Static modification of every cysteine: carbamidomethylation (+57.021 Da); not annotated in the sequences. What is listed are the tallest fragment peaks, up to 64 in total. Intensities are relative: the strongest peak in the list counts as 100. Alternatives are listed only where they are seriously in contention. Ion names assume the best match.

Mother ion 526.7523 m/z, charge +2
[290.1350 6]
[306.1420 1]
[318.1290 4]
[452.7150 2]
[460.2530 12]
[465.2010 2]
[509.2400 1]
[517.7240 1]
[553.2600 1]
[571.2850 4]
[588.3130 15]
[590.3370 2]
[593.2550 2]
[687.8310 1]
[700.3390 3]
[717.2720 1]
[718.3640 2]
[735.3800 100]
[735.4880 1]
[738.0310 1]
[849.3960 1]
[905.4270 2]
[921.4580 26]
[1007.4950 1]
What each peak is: [(460.2530, "y4"), (588.3130, "y5 +Q"), (735.3800, "y6 +F"), (921.4580, "y7 +W"), (318.1290, "b2 +MW"), (465.2010, "b3 +F"), (593.2550, "b4 +Q"), (571.2850, "y5-NH3"), (452.7150, "y7-NH3 2+"), (290.1350, "a2")]
Peptide: MWFQGVER 0.99
Modifications: none
Chemical formula: C48H69N13O12S
Theoretical neutral mass: 1051.4909 Da
Precursor error: -0.8 ppm
Backbone bonds with an ion: 4 of 7
Neutral mass: 1051.490 Da

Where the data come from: Material from Phytophthora nicotianae was analysed. Recorded for this sample: material: zoospore cell body membrane fraction; time: zoospore stage; medium: V8 liquid medium, then 2% water agar for 7 days, zoospores released in water; extract: membrane-enriched (Mem-PER), SDS-PAGE gel band in-gel tryptic digest. Proteolysis was carried out with trypsin. Instrument of acquisition: timsTOF Pro.